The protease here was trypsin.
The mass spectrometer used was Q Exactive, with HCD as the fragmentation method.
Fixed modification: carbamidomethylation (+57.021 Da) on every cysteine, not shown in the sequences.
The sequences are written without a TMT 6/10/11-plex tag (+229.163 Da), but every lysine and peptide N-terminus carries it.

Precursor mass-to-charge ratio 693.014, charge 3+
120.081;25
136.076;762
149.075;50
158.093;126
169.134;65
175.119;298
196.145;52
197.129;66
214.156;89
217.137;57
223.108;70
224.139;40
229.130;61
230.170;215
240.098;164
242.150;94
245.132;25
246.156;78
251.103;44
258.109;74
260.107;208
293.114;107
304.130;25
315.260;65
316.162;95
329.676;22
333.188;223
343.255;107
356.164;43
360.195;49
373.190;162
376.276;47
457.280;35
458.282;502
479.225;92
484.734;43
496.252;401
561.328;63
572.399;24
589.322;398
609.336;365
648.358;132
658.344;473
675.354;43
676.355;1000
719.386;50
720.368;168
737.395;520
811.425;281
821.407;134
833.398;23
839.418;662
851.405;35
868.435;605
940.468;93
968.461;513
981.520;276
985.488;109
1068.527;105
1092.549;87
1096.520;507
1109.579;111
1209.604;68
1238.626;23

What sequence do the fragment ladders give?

Precursor neutral mass is 2076.020 Da (m/z 693.014, charge state 3+).

y ions, from the C-terminus, starting at water plus a proton (19.018):
y1 175.119: +156.101 = R
y2 246.156: +71.037 = A
y3 333.188: +87.032 = S
y4 496.252: +163.064 = Y
y5 609.336: +113.084 = L/I
y6 737.395: +128.059 = Q
y7 868.435: +131.040 = M
y8 981.520: +113.085 = L/I
y9 1109.579: +128.059 = Q
y10 1238.626: +129.047 = E
The last y ion falls 838.40 short of MH+, which corresponds to an unassigned stretch

b ladder as read from the N-terminus, with a proton (1.007) as the base:
b1 343.255: +342.248 = L/I with the terminal +229.16
b2 458.282: +115.027 = D
b3 589.322: +131.040 = M
b4 676.355: +87.033 = S
b5 839.418: +163.063 = Y
b6 968.461: +129.043 = E
b7 1096.520: +128.059 = Q
b8 1209.604: +113.084 = L/I

The peptide matched here is LDMSYEQLMQLYSAR; its mass is calculated as 2076.022 Da. Caveat: nothing in these steps tells L from I.

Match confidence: very high
Peaks accounted for: b4 = 676.355, imm. Y = 136.076, b5 = 839.418, y7 = 868.435, y6 = 737.395, b6 = 968.461, b7 = 1096.520, b2 = 458.282, b4-H2O = 658.344, y4 = 496.252, b3 = 589.322, y5 = 609.336, y1 = 175.119, a5 = 811.425, y8 = 981.520, y3 = 333.188, tag ion = 230.170, internal MQ = 260.107, y6-NH3 = 720.368, internal EQ-H2O = 240.098, internal QLM = 373.190, b5-H2O = 821.407, a4 = 648.358, y1-NH3 = 158.093, y9 = 1109.579, internal YE = 293.114, b1 = 343.255, a7 = 1068.527, y3-NH3 = 316.162, internal QL = 242.150, a6 = 940.468, y4-NH3 = 479.225, internal QL-CO = 214.156, y9-NH3 = 1092.549, y2 = 246.156, internal EQ = 258.109, internal SY-CO = 223.108, b8 = 1209.604, a1 = 315.260, a3 = 561.328, y2-NH3 = 229.130, internal LM-CO = 217.137, y6-H2O = 719.386, y6-H2O²⁺ = 360.195, internal SY = 251.103, y7-NH3 = 851.405, internal LM = 245.132, y10 = 1238.626